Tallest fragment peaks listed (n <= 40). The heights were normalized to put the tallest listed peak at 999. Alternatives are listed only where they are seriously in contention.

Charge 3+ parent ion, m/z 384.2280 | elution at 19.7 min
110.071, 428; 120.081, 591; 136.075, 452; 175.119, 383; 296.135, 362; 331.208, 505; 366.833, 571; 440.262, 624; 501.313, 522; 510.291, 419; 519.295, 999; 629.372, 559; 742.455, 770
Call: LGTHLQGLVGR, 0.99
Modified residues: none
Formula: C50H87N17O14
Error: +0.3 ppm
Intensity explained: 78%
Bonds covered: 7 of 10
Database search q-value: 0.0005
Measured neutral mass: 1149.662 Da
Order not shown by the fragments: G2-T3, G7-L8, V9-G10
Ion assignments: 110.07 -> H immonium, 175.12 -> y1, 296.14 -> internal GTH, 331.21 -> y3, 440.26 -> y8++, 501.31 -> y5, 510.29 -> y10-H2O++, 519.30 -> y10++, 629.37 -> y6, 742.46 -> y7

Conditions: Conditions of this sample: material: biological traces on historical clothing; extract: SDS-PAGE single band, trypsin digest. The digesting enzyme was trypsin. Data were collected on Orbitrap Astral.